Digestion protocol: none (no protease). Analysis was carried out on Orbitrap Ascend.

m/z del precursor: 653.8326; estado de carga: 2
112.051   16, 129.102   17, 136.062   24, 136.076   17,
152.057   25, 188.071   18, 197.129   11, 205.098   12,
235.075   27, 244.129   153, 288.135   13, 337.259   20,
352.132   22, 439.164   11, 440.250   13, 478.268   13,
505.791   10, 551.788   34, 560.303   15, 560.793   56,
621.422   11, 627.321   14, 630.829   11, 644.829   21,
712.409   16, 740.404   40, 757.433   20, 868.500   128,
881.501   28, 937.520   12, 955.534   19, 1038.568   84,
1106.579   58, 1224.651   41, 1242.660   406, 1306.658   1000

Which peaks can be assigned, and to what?
y1+ +W 205.098; y2+ +M[Oxidation] 352.132; y3+ +S 439.164; y9+ 1106.579; b6+ 627.321; b7+ +I 740.404; b8+ +K 868.500; b9+ +S 955.534; b9++ 478.268; b10++ +M[Oxidation] 551.788; y2-CH4SO+ 288.135; b9-H2O+ 937.520; b10-CH4SO+ 1038.568; a7+ 712.409; p-H2O++ 644.829; p+ 1306.658

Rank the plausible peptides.
AEGVRNIKSM[Oxidation]W
Match confidence: 0.99

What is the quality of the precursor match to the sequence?
Computed m/z 653.8323, giving +0.5 ppm error.

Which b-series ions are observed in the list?
b6, b7, b8, b9 and b10.